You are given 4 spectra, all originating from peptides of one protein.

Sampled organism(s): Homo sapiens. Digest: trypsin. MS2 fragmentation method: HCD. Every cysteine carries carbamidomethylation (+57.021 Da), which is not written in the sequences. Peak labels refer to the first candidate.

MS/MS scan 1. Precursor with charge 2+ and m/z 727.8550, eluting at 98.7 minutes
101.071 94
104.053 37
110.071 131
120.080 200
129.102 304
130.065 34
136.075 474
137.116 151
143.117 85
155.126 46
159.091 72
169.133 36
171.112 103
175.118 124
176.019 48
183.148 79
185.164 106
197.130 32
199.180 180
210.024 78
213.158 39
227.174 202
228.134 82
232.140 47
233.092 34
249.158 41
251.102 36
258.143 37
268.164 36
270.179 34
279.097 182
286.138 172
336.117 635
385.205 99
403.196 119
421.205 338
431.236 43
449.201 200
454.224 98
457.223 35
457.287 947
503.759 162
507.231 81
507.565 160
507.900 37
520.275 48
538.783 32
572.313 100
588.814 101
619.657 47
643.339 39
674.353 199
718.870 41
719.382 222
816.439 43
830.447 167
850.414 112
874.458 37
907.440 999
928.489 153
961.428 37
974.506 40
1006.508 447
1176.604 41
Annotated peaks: 907.44 is y8+ | 457.29 is y4+ | 336.12 is b3+ | 136.08 is imm Y | 1006.51 is y9+ | 421.21 is a4+ | 719.38 is y6+ | 120.08 is imm F | 449.20 is b4+ | 279.10 is b2+ | 286.14 is DGL internal | 503.76 is y9++ | 175.12 is y1+ | 850.41 is y7+ | 185.16 is LV-CO internal | 171.11 is GL internal | 588.81 is y11++ | 572.31 is y5+ | 385.21 is DGLV internal | 454.22 is y8++ | 143.12 is GL-CO internal | 232.14 is y2+ | 1176.60 is y11+ | 213.16 is LV internal | 104.05 is imm M | 251.10 is a2+ | 270.18 is GLV internal
Likeliest peptide: YDGLVGMFDPKGR
Assignment confidence: 99%
Could also be: none found

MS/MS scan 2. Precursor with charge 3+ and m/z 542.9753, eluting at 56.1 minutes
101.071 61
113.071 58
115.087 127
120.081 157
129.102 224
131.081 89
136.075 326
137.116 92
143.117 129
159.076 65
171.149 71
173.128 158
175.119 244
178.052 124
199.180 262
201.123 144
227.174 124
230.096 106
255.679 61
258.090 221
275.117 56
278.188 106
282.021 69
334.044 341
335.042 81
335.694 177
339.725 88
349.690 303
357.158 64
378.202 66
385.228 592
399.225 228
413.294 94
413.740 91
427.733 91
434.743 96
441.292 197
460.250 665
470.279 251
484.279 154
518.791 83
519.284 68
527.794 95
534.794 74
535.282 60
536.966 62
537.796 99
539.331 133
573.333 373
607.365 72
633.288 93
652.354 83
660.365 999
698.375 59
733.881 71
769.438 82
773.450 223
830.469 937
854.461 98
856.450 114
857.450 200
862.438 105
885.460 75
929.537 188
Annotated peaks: 660.37 is y6+ | 830.47 is y8+ | 460.25 is y4+ | 573.33 is y5+ | 349.69 is b6++ | 175.12 is y1+ | 399.23 is b7++ | 773.45 is y7+ | 258.09 is PC internal | 441.29 is b4+ | 929.54 is y9+ | 173.13 is LS-CO internal | 484.28 is b9++ | 201.12 is LS internal | 230.10 is PC-CO internal | 854.46 is b8+ | 527.79 is b10++ | 413.29 is a4+ | 427.73 is b8++ | 518.79 is b10-H2O++ | 519.28 is b10-NH3++ | 357.16 is VPC internal | 536.97 is precursor-H2O+++ | 698.38 is b6+
Likeliest peptide: GRKVPCVGLSIGVER
Assignment confidence: 99%
Could also be: none found

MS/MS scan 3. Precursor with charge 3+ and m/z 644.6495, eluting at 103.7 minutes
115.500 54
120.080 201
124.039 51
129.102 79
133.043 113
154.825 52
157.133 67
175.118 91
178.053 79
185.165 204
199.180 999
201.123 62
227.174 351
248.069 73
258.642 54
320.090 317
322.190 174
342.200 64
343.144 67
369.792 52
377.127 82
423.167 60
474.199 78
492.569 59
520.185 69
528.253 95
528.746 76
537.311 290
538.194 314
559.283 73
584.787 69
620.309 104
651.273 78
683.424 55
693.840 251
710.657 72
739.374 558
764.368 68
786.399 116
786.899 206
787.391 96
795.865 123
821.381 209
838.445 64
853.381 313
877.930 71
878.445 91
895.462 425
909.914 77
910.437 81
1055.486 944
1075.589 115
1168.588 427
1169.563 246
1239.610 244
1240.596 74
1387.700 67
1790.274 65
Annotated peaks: 199.18 is a2+ | 1055.49 is y9+ | 739.37 is y6+ | 1168.59 is y10+ | 895.46 is y8+ | 227.17 is b2+ | 320.09 is DGM[Oxidation] internal | 853.38 is y15++ | 537.31 is y4+ | 693.84 is y12++ | 1239.61 is y11+ | 821.38 is y15-CH4SO++ | 120.08 is imm F | 322.19 is y2+ | 795.87 is y14++ | 133.04 is imm C(cam) | 620.31 is y11++ | 528.25 is y9++ | 878.45 is y8-NH3+ | 175.12 is y1+ | 909.91 is y16++ | 877.93 is y16-CH4SO++ | 584.79 is y10++ | 764.37 is b7+ | 838.45 is y7+ | 342.20 is b3+ | 423.17 is GM[Oxidation]FA internal
Likeliest peptide: ILDGM[Oxidation]FAICGVSDSKFR
Assignment confidence: 99%
Could also be: none found

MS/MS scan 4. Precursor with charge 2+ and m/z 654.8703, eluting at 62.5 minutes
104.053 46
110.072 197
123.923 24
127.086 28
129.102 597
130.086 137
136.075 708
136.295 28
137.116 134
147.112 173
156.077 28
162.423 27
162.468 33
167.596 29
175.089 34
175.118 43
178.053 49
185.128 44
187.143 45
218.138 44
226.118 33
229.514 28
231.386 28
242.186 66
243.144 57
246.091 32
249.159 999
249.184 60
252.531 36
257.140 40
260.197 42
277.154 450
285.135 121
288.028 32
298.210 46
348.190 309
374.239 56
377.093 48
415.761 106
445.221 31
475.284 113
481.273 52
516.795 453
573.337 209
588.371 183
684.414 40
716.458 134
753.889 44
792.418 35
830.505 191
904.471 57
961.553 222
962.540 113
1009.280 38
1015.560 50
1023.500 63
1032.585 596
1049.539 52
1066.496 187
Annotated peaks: 249.16 is a2+ | 136.08 is imm Y | 129.10 is y1-H2O+ | 1032.59 is y9+ | 516.80 is y9++ | 277.15 is b2+ | 348.19 is b3+ | 961.55 is y8+ | 573.34 is y10++ | 830.51 is y7+ | 588.37 is y5+ | 147.11 is y1+ | 130.09 is y1-NH3+ | 716.46 is y6+ | 475.28 is y4+ | 415.76 is y7++ | 242.19 is y2-H2O+ | 243.14 is NK internal | 374.24 is y3+ | 1049.54 is b9+ | 481.27 is y8++ | 1015.56 is y9-NH3+ | 104.05 is imm M | 185.13 is LA internal | 260.20 is y2+ | 246.09 is MN internal | 445.22 is AMNK internal
Likeliest peptide: YLAMNKLTNIK
Assignment confidence: 99%
Could also be: none found

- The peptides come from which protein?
  Histidine--tRNA ligase, cytoplasmic (HARS1, P12081).

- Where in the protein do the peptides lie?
  YLAMNKLTNIK (138-148), ILDGMFAICGVSDSKFR (216-232), YDGLVGMFDPKGR (363-375), GRKVPCVGLSIGVER (374-388).

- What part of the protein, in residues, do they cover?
  Coverage 11% (54/509 residues).